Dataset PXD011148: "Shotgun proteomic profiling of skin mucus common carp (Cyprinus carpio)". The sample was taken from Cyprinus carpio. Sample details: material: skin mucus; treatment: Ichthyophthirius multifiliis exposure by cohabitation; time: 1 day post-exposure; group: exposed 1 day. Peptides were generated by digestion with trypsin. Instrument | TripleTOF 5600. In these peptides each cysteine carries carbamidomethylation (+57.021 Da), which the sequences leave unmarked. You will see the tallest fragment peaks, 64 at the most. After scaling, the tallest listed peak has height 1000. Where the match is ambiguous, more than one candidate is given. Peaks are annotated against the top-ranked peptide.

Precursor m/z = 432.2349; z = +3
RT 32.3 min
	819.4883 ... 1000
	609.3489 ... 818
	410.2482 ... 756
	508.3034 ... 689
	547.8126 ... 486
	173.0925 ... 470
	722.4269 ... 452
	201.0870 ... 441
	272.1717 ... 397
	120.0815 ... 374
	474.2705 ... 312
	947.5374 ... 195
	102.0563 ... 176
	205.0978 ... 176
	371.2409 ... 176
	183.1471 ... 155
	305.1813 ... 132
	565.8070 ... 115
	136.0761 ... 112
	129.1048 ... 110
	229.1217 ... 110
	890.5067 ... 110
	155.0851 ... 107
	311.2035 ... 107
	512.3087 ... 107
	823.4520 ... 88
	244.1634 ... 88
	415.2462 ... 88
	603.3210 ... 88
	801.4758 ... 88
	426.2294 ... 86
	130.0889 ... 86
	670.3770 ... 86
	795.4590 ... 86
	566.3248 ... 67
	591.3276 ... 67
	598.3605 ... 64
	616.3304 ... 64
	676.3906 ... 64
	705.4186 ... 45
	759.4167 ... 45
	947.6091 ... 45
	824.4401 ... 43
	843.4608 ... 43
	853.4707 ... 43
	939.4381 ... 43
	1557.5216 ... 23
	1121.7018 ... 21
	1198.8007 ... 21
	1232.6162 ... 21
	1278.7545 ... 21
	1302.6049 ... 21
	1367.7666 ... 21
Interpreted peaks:
* 272.17 = y2+ +PR
* 371.24 = y3+ +V
* 508.30 = y4+ +H
* 609.35 = y5+ +T
* 305.18 = y5++
* 722.43 = y6+ +L
* 819.49 = y7+ +P
* 410.25 = y7++
* 890.51 = y8+ +A
* 947.54 = y9+ +G
* 474.27 = y9++
* 547.81 = y10++ +F
* 201.09 = b2+ +AE
* 591.33 = y5-H2O+
* 801.48 = y7-H2O+
* 603.32 = y11-H2O++
* 173.09 = a2+
* 426.23 = precursor-H2O+++
* 205.10 = int. FG
* 102.06 = E immonium
* 120.08 = F immonium
Rank 1: AEFGAPLTHVPR (99%)
Mods: none | Molecular formula: C59H91N17O16 | Monoisotopic mass: 1293.6830 Da | Error: -0.1 ppm | Share of listed intensity explained: 78% | Bond coverage: 9 of 11 | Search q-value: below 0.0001 | Precursor neutral mass: 1293.683 Da | Stretches of unproven order: A1-E2, P11-R12